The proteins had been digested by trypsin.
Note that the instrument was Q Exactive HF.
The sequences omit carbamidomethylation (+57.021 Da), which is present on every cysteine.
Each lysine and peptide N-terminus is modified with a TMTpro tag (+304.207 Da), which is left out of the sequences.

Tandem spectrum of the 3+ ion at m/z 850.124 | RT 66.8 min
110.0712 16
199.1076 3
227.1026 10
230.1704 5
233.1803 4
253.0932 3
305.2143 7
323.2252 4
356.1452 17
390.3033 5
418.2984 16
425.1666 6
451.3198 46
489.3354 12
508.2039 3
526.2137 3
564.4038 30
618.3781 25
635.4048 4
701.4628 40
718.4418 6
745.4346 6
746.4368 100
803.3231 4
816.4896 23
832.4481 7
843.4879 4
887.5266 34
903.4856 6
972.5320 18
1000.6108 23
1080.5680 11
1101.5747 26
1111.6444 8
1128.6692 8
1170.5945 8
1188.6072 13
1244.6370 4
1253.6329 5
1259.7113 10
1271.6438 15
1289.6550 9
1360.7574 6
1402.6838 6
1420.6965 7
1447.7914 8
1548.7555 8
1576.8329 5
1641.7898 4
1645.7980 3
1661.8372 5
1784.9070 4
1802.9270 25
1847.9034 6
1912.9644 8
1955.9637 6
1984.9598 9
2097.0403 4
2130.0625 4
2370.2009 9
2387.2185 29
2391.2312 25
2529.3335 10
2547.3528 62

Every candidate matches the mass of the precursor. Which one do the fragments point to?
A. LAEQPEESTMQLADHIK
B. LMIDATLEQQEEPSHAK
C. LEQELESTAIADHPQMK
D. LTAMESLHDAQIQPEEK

Answer: A

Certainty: 99%
What each peak is: 451.3198 = y1+, 564.4038 = y2+, 701.4628 = y3+, 816.4896 = y4+, 887.5266 = y5+, 1000.6108 = y6+, 1128.6692 = y7+, 1259.7113 = y8+, 1360.7574 = y9+, 1447.7914 = y10+, 1576.8329 = y11+, 1802.9270 = y13+, 418.2984 = b1+, 489.3354 = b2+, 618.3781 = b3+, 746.4368 = b4+, 843.4879 = b5+, 972.5320 = b6+, 1101.5747 = b7+, 1188.6072 = b8+, 1289.6550 = b9+, 1420.6965 = b10+, 1548.7555 = b11+, 1661.8372 = b12+, 1847.9034 = b14+, 1984.9598 = b15+, 1111.6444 = y7-NH3+, 1784.9070 = y13-H2O+, 1912.9644 = y14-H2O+, 1170.5945 = b8-H2O+, 1271.6438 = b9-H2O+, 1402.6838 = b10-H2O+, 390.3033 = a1+, 718.4418 = a4+, 199.1076 = internal PE-CO, 227.1026 = internal PE, 253.0932 = internal DH, 356.1452 = internal PEE, 110.0712 = imm(H), 305.2143 = tag ion